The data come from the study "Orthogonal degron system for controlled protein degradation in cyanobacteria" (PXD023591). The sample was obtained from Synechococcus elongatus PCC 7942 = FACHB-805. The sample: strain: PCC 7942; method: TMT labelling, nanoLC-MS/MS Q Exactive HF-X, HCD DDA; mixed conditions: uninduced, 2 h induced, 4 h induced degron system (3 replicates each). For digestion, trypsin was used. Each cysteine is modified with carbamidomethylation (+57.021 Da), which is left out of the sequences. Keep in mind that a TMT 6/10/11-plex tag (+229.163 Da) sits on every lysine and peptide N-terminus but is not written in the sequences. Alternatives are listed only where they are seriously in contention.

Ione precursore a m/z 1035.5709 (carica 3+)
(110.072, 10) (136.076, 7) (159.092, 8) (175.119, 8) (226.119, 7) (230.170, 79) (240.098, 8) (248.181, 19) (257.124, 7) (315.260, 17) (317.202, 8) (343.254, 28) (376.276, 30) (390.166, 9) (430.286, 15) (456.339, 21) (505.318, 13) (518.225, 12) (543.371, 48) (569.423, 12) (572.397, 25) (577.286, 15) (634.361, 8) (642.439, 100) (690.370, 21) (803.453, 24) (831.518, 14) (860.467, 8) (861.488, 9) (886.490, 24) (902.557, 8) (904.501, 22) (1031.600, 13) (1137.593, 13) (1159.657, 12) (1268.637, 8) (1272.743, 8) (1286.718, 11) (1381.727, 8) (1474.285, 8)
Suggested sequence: ILIFDTTLRDGEQSPGASLNLEEK
Confidence: strong, 90%
Modifications: only the fixed ones
Molecular formula: C131[13C]8H228N32[15N]2O45
Monoisotopic mass: 3103.6807 Da
Error: +3.3 ppm
Share of listed intensity explained: 38%
Cleavages seen: 9 of 23
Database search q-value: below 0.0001
Precursor neutral mass: 3103.691 Da
Residues whose order the peaks leave open: F4-D5, T6-S14, P15-L19, N20-L21
Peak annotations: {"y1 +K": 376.276, "y2 +E": 505.318, "y3 +E": 634.361, "y5 +NL": 861.488, "y10": 1286.718, "y19^2": 1137.593, "y21^2 +FD": 1268.637, "y23^2 +LI": 1381.727, "b1 +I": 343.254, "b2 +L": 456.339, "b3 +I": 569.423, "b5 +FD": 831.518, "a1": 315.260, "int. PGA": 226.119, "cleaved tag": 230.170}